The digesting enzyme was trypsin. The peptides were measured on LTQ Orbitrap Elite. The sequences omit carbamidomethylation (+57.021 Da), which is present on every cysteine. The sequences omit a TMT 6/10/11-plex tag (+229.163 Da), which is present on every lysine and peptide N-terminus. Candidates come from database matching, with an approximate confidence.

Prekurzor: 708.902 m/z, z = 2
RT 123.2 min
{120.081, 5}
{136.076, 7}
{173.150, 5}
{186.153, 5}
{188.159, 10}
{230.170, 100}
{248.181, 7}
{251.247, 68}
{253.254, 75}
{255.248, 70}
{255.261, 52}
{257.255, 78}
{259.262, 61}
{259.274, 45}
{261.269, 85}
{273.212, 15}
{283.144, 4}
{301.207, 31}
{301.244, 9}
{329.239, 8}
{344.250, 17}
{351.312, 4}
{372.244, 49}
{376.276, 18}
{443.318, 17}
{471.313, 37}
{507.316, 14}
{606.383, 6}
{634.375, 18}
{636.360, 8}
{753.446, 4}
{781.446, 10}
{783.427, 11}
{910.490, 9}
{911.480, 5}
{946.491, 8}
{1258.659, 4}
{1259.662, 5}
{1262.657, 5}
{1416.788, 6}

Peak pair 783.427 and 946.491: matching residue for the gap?
Observed difference: 163.064. Matching residue: tyrosine (Y). Residue mass: 163.063.

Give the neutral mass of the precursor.
By the relation M = (m/z − 1.00728) × 2, M is 1415.789 Da.

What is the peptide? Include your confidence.
AAVYFEMK [almost certain, 99%]

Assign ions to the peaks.
- 120.081: immonium F
- 136.076: immonium Y
- 230.170: intact tag
- 273.212: a1
- 301.207: b1
- 344.250: a2
- 372.244: b2
- 376.276: y1
- 443.318: a3
- 471.313: b3
- 507.316: y2
- 606.383: a4
- 634.375: b4
- 636.360: y3
- 753.446: a5
- 781.446: b5
- 783.427: y4
- 910.490: b6
- 946.491: y5
- 1416.788: precursor

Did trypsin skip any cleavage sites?
There are none.

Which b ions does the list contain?
b1, b2, b3, b4, b5 and b6.

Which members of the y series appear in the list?
y1, y2, y3, y4 and y5.